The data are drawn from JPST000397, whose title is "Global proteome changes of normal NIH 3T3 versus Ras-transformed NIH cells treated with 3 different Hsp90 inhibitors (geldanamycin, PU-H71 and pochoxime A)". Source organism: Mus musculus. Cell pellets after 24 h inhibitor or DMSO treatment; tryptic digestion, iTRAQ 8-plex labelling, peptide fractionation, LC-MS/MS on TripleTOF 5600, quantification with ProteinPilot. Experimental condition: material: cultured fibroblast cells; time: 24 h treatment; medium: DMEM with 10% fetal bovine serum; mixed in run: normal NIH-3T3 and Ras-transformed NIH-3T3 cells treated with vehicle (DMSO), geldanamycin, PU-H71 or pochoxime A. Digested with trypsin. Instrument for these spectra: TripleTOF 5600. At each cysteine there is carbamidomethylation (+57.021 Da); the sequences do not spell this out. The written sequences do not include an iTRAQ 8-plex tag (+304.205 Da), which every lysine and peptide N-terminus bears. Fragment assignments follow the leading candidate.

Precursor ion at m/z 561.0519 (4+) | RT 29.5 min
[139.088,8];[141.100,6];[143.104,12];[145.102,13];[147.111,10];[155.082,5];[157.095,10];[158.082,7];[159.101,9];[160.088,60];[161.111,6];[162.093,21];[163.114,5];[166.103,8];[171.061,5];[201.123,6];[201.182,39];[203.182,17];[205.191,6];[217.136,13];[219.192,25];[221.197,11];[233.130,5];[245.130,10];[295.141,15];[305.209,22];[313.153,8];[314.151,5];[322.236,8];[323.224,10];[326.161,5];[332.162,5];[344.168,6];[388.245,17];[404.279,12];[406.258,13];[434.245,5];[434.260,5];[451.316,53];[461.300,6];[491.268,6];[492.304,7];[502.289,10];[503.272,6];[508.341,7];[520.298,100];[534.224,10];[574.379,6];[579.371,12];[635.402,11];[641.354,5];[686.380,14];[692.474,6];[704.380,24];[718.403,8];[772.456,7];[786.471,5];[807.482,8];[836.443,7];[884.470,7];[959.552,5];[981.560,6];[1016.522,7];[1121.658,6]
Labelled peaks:
- y1 +K, 451.316
- y2 +Q, 579.371
- y4 +DL, 807.482
- y6 +SS, 981.560
- y6²⁺, 491.268
- b1 +T, 406.258
- b2 +N, 520.298
- b4 +PS, 704.380
- b7 +PTN, 1016.522
- b2-H2O, 502.289
- b2-NH3, 503.272
- b4-H2O, 686.380
- b6-H2O, 884.470
- a2, 492.304
- intact tag, 305.209
Match: TNPSPTNPFSSDLQK
Match confidence: 0.99
Mods: only the fixed ones | Formula: C84[13C]14H157N25[15N]2O32 | Mass error: -5.1 ppm | Bond coverage: 8 of 14 | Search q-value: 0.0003 | Source protein: Protein numb homolog (Numb, Q9QZS3) | Organism: Mus musculus | Precursor neutral mass: 2240.178 Da | Order not shown by the fragments: P3-S4, P5-N7, P8-F9, D12-L13